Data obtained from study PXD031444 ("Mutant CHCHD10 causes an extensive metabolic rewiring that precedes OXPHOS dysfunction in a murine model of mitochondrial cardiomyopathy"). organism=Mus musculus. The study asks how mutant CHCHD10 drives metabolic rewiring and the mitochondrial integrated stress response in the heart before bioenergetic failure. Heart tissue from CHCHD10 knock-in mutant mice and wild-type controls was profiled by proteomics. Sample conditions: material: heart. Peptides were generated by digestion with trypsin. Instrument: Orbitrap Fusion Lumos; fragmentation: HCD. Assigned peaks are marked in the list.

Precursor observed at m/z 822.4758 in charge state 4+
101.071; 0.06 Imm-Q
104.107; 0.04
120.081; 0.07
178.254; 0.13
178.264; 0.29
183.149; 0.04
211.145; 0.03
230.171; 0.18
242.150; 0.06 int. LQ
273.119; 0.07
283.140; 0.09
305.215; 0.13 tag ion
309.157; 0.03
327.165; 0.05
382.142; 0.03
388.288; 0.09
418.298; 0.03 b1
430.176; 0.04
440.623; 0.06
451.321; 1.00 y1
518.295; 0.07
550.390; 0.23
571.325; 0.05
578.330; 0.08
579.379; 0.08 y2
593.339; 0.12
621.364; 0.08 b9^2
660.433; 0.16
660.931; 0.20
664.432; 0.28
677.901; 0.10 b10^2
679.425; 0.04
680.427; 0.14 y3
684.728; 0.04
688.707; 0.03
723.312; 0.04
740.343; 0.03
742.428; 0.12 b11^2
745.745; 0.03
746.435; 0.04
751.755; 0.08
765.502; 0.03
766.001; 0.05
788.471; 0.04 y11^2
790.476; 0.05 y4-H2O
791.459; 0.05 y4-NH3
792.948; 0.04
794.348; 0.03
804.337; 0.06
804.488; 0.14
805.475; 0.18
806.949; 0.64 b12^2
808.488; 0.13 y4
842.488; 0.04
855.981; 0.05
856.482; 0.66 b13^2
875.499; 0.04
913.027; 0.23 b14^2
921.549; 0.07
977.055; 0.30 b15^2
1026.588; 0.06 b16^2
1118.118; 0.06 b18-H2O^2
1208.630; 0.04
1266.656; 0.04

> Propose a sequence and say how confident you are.
[TMTpro]-LTPRPTAAELEEVLQVNSLIQTQK[TMTpro]
Assignment confidence: 99%